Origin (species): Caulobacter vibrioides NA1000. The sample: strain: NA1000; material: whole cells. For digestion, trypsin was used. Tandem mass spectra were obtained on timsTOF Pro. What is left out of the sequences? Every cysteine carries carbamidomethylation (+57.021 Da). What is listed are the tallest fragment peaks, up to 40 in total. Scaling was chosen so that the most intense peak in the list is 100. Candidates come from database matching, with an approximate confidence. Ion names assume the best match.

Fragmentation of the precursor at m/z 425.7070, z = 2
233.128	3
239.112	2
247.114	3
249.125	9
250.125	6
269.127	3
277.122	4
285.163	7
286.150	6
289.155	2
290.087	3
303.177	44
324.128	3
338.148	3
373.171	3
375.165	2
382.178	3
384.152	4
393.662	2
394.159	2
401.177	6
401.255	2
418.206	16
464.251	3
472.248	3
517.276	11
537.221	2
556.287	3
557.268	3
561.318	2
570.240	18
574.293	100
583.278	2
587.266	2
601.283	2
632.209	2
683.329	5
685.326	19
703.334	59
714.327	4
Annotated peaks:
303.177 y2 +QR
418.206 y3 +D
517.276 y4 +V
574.293 y5 +G
703.334 y6 +E
277.122 b2 +FE
286.150 y2-NH3
401.177 y3-NH3
556.287 y5-H2O
557.268 y5-NH3
685.326 y6-H2O
249.125 a2
Peptide: FEGVDQR (very strong)
Mods: none
Molecular formula: C36H55N11O13
Precursor mass error: +1.6 ppm
Cleavages seen: 5 of 6
Protein: tRNA (guanine-N(1)-)-methyltransferase (trmD, Q9ABM9)
Protein positions: 115-121
Order taken from the database: Q6-R7